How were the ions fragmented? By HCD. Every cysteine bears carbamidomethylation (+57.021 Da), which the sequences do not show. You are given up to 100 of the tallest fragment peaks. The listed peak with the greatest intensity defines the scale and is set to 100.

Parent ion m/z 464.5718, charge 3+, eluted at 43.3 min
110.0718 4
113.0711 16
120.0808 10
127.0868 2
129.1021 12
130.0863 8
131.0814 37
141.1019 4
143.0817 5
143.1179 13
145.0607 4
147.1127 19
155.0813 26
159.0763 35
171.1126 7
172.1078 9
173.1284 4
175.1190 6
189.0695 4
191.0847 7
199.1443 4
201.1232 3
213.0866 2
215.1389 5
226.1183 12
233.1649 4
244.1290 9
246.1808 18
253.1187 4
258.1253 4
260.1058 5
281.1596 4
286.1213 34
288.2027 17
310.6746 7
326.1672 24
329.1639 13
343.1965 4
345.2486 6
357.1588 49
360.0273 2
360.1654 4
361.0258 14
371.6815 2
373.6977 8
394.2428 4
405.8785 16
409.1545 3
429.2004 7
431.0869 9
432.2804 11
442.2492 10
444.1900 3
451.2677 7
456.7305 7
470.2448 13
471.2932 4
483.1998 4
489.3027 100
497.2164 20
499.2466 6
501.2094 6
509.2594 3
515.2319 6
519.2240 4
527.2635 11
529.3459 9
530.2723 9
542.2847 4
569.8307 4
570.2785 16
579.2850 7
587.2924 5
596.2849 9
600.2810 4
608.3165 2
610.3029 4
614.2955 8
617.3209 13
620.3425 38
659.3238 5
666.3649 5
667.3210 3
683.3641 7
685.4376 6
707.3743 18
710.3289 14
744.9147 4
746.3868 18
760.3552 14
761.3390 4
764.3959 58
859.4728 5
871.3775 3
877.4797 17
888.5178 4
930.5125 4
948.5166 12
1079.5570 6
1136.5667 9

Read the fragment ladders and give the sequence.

A neutral mass of 1390.694 Da follows from the precursor at m/z 464.5718 with charge 3+.

y fragments, read from the C-terminus, starting with one water and one proton (19.018):
y1 147.1127: +128.0949 = K
y2 246.1808: +99.0681 = V
y3 345.2486: +99.0678 = V
y4 432.2804: +87.0318 = S
y5 489.3027: +57.0223 = G
y6 620.3425: +131.0398 = M
y7 707.3743: +87.0318 = S
y8 764.3959: +57.0216 = G
y9 877.4797: +113.0838 = L/I
y10 948.5166: +71.0369 = A
y11 1079.5570: +131.0404 = M
The gap from the last y ion to the whole peptide (MH+) is 312.14, which corresponds to a gap that this step does not resolve

b ions read from the N-terminal end; the starting point is a proton (1.007):
b2 159.0763: +158.0690 = a mass that would fit A + S, or G + T
b? 444.1900: +285.1137 = a gap that this step does not resolve
b? 515.2319: +71.0419 = A

Given the precursor mass, the b ion at 159.0763 and the y ion at 1079.5570 break bonds that are 154.07 apart: a mass that would fit G + P

Combined: {158.0690}{154.07}MALGSMGSVVK. These steps give only the mass of each gap. Any L could be I.

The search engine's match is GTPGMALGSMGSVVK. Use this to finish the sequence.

GT weighs 158.069, for the gap of 158.0690.
PG weighs 154.074, for the gap of 154.07.
Calculated mass 1390.695 Da; observed 1390.694 Da.

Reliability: 0.99
Peak annotations: internal PG-CO 127.09, y1-H2O 129.10, y1-NH3 130.09, a2 131.08, internal LG-CO 143.12, internal GS 145.06, y1 147.11, internal PG 155.08, b2 159.08, internal LG 171.11, y3++ 173.13, internal GM 189.07, internal VV 199.14, internal GSV-H2O 226.12, internal GSV 244.13, y2 246.18, internal GMA 260.11, internal PGM 286.12, y6++ 310.67, internal GSVV 343.20, y3 345.25, internal PGMA 357.16, y8-H2O++ 373.70, y4 432.28, b5 444.19, internal PGMAL 470.24, y5-H2O 471.29, y5 489.30, b6-H2O 497.22, b6 515.23, internal PGMALG 527.26, y13-H2O++ 608.32, b7-H2O 610.30, y13++ 617.32, y6 620.34, y14-NH3++ 659.32, b8-H2O 667.32, y7 707.37, y8-H2O 746.39, y8 764.40, y9-H2O 859.47, y9 877.48, y10-H2O 930.51, y10 948.52, y11 1079.56